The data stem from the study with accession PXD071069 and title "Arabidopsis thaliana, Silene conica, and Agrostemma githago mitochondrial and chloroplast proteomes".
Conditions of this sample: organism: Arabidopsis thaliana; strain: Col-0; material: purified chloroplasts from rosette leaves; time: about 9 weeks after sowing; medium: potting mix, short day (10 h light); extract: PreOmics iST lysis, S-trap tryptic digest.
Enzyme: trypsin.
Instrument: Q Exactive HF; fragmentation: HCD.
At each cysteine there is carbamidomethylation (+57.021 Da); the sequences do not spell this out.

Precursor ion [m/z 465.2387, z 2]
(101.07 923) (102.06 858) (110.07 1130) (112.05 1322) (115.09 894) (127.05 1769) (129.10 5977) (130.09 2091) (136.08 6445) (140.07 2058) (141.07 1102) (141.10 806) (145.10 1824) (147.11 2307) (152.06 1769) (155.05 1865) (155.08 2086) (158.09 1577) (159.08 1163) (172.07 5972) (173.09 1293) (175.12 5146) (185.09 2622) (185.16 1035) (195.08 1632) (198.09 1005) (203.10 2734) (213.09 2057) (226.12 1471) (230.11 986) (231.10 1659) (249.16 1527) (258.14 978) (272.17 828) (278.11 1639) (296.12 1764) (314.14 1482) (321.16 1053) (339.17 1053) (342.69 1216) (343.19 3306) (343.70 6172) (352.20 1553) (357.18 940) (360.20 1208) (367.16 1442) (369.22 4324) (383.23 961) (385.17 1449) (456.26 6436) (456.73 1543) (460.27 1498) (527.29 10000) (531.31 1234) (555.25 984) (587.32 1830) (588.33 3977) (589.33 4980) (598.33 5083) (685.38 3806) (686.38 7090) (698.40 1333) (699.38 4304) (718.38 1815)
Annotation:
- a1, 102.06
- y1-NH3, 158.09
- y1, 175.12
- a2, 203.10
- b2-H2O, 213.09
- internal AAS, 230.11
- b2, 231.10
- y2, 272.17
- b3-H2O, 314.14
- y3-NH3, 352.20
- y3, 369.22
- b4-H2O, 385.17
- y4, 456.26
- y5, 527.29
- y6, 598.33
- y7, 699.38
Possible peptides:
1. ETTAASPPR 99%
Mods: none
Elemental formula: C38H64N12O15
Calculated mass: 928.4614 Da
Mass error: +1.5 ppm
Explained intensity: 33%
Cleavages seen: 7 of 8
Measured neutral mass: 928.463 Da